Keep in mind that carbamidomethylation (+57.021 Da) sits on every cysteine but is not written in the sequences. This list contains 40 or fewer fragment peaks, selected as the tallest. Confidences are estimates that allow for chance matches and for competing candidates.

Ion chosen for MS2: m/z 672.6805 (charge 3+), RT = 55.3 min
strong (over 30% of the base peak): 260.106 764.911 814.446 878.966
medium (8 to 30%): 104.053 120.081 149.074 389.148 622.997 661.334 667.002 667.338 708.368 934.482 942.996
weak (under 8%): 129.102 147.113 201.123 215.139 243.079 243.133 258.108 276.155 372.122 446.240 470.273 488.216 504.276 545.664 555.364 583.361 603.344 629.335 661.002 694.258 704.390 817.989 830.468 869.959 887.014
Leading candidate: MQEVIAGLERFTFAFEK [fairly high, 90%]
Chemical formula: C93H142N22O26S; Calculated mass: 2015.0186 Da; Mass error: +0.5 ppm; Measured neutral mass: 2015.020 Da; Residues whose order the peaks leave open: A6-F15
Peak labels: 147.113 is y_1 | 276.155 is y_2 | 708.368 is y_12^2+ | 764.911 is y_13^2+ | 814.446 is y_14^2+ | 878.966 is y_15^2+ | 942.996 is y_16^2+ | 260.106 is b_2 | 389.148 is b_3 | 488.216 is b_4 | 129.102 is y_1-H2O | 869.959 is y_15-H2O^2+ | 934.482 is y_16-NH3^2+ | 243.079 is b_2-NH3 | 372.122 is b_3-NH3 | 667.002 is precursor-NH3^3+ | 215.139 is int. LE-CO | 243.133 is int. LE | 258.108 is int. QE | 104.053 is imm(M) | 120.081 is imm(F) | 667.338 is precursor-NH3^3+ isotope

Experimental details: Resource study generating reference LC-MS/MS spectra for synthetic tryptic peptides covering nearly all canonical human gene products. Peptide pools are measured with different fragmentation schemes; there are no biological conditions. Recorded for this sample: run type: standard. Ions fragmented via HCD. Source: synthetic peptides.